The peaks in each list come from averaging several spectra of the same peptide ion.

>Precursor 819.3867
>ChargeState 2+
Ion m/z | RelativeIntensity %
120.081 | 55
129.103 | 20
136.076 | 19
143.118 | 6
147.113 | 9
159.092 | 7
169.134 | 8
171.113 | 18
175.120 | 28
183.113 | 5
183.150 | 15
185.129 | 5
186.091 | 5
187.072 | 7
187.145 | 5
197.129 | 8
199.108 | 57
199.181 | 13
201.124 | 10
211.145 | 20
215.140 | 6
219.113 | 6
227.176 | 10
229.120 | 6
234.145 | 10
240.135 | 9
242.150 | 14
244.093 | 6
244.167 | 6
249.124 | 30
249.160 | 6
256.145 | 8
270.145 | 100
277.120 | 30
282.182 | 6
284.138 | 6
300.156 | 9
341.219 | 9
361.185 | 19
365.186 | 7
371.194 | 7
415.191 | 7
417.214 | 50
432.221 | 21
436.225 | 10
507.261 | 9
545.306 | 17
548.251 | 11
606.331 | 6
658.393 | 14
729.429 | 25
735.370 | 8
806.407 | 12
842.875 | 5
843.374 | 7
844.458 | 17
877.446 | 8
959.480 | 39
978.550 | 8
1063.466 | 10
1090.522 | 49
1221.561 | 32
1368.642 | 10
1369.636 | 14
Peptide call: [Formyl]-AVAFMMDDALLAGER
How sure: 99%
Modifications: formylation on the N-terminus; Calculated mass: 1636.7589 Da; Share of listed intensity explained: 64%; Bond coverage: 12 of 14; Organism: Escherichia coli; Stretches of unproven order: A1-V2, G13-E14
Matched peaks: [(270.15, "b3"), (199.11, "b2"), (120.08, "Imm-F"), (417.21, "b4"), (1090.52, "y10"), (959.48, "y9"), (1221.56, "y11"), (175.12, "y1"), (729.43, "y7"), (432.22, "y4"), (361.19, "y3"), (171.11, "a2"), (545.31, "y5"), (844.46, "y8"), (1369.64, "y12+i"), (658.39, "y6"), (242.15, "a3"), (199.18, "int. LL-CO"), (548.25, "b5"), (227.18, "int. LL"), (1368.64, "y12"), (300.16, "int. DAL"), (371.19, "int. LAGE"), (187.07, "int. DA"), (415.19, "y4-NH3"), (219.11, "int. AF"), (185.13, "int. AL")]

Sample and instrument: Species of origin: Escherichia coli. Fragmentation was carried out by HCD.